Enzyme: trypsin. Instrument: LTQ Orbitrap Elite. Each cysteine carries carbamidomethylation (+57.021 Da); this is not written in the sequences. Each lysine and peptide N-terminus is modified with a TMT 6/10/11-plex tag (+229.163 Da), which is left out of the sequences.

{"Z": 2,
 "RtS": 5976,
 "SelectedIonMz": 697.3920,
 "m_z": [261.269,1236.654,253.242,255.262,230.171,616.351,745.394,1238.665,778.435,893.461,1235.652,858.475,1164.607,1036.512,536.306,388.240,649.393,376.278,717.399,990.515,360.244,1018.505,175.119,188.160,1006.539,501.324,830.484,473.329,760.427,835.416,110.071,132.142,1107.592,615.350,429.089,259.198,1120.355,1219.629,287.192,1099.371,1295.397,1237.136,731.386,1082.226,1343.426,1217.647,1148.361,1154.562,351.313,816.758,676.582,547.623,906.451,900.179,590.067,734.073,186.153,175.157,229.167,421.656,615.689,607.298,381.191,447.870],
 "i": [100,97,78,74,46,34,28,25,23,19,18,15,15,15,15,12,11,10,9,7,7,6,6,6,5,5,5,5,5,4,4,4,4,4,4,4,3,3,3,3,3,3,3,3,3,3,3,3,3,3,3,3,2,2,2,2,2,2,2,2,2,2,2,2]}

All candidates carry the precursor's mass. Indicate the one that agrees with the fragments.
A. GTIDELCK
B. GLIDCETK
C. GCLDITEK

Which one? A, GTIDELCK. b and y ions matched: 14 for A, 4 for B and 4 for C.

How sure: 0.99
Annotated peaks:
mz,ion
230.17,cleaved tag
616.35,b4
745.39,b5
778.44,y4
893.46,y5
858.48,b6
536.31,y2
388.24,b2
649.39,y3
376.28,y1
717.40,a5
990.52,a7
360.24,a2
1018.51,b7
1006.54,y6
501.32,b3
830.48,a6
473.33,a3
760.43,y4-H2O
1107.59,y7
259.20,a1
287.19,b1